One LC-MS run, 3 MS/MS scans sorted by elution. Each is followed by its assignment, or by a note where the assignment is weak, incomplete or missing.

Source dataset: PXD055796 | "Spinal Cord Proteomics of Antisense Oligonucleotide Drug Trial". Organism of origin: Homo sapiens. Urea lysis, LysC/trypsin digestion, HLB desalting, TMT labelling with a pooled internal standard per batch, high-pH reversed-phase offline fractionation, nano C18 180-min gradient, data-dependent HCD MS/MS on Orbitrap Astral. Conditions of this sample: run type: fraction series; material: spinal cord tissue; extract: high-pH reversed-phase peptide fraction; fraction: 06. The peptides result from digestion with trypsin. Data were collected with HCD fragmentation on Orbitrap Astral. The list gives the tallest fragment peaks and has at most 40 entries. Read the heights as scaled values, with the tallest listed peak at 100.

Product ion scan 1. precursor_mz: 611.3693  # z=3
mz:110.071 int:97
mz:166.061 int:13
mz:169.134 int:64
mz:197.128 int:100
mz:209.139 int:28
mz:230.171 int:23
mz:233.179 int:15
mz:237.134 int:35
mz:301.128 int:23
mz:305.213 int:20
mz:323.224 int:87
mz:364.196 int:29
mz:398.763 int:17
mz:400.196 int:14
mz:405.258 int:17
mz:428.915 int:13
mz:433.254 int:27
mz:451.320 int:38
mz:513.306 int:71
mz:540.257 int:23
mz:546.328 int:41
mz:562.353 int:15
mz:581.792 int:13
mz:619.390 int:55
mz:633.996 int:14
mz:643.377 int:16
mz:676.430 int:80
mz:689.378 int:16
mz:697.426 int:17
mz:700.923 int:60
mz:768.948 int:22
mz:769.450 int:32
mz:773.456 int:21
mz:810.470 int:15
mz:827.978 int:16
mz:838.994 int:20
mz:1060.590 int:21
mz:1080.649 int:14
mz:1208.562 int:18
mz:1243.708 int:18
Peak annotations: no ion series assigned
Peptide: unassigned

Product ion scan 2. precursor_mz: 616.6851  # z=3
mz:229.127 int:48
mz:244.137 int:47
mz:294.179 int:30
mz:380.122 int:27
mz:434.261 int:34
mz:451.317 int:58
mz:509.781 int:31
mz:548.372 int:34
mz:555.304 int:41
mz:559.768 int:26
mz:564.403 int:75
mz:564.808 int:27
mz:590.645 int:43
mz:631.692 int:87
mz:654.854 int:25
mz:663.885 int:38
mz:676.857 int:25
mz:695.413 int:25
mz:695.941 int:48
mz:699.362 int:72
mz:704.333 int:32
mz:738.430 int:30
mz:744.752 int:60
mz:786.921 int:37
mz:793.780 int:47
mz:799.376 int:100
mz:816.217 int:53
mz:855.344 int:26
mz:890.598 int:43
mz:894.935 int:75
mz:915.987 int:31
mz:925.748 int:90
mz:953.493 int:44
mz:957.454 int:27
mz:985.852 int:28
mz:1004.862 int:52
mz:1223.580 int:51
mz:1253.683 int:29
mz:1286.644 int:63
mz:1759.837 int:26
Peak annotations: 799.376 (b4), 564.403 (y2), 451.317 (y1), 434.261 (b1)
Peptide: [TMTpro]-EYSDLMQLLK[TMTpro] - 0.55

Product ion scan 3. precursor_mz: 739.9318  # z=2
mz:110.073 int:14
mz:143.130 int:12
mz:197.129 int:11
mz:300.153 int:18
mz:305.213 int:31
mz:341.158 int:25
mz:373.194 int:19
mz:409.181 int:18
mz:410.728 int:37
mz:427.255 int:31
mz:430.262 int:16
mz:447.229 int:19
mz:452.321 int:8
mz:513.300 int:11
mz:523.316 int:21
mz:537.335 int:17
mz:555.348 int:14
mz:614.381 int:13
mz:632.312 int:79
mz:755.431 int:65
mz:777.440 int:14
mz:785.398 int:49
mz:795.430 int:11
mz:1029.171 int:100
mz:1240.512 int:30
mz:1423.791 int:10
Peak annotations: no ion series assigned
Peptide: no reliable match